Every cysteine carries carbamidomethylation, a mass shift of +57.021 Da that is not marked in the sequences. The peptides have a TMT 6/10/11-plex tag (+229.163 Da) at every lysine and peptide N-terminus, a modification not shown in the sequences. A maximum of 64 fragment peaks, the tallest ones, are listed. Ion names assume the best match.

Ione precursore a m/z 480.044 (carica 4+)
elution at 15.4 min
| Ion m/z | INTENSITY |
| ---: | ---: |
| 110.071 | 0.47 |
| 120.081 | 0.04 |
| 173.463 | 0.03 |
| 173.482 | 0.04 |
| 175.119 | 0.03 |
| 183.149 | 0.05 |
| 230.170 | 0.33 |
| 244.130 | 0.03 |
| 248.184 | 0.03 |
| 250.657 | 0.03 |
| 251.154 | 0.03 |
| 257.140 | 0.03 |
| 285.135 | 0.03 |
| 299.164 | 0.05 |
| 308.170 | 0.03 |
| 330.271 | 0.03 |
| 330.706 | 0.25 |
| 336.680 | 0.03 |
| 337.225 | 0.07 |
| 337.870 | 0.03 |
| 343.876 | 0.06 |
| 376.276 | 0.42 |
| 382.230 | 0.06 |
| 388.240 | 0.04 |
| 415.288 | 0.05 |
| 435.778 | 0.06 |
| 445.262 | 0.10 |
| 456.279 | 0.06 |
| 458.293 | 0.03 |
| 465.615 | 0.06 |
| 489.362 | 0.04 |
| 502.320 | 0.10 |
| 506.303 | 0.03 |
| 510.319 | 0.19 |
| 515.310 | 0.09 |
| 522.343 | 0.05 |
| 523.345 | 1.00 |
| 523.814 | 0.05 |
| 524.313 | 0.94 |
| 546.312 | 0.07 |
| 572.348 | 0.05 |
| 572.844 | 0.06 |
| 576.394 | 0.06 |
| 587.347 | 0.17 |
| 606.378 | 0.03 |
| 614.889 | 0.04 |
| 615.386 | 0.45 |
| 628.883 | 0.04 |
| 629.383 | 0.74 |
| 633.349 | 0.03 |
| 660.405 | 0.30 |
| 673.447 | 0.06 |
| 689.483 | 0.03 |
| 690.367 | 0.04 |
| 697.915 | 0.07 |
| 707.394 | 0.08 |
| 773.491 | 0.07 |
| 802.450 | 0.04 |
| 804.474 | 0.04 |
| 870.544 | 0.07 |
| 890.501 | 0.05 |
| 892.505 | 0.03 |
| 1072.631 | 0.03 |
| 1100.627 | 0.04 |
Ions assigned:
- 110.071: H immonium
- 120.081: F immonium
- 230.170: cleaved tag
- 257.140: int. HF-CO
- 285.135: int. HF
- 330.706: y3^2
- 376.276: y1
- 388.240: b2
- 415.288: int. GK
- 435.778: y5^2
- 445.262: b3
- 465.615: b10^3
- 502.320: int. SGK
- 515.310: b7-H2O^2
- 523.345: y2
- 524.313: b7^2
- 546.312: b4
- 572.844: b8^2
- 629.383: b9^2
- 633.349: b5
- 660.405: y3
- 690.367: b6
- 697.915: b10^2
- 773.491: y4
- 870.544: y5
Best hit: GTGTSGKPLHFK - 0.99
PTMs: only the fixed ones | Molecular formula: C79[13C]12H148N19[15N]3O22 | Calculated mass: 1916.1452 Da | Matched intensity: 71% | Cleavages seen: 10 of 11 | Order taken from the database: G1-T2

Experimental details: The sample derives from Chlamydomonas reinhardtii. Conditions of this sample: material: extracellular vesicles from culture medium. Cleavage enzyme: trypsin. Instrument: Orbitrap Fusion; fragmentation: HCD.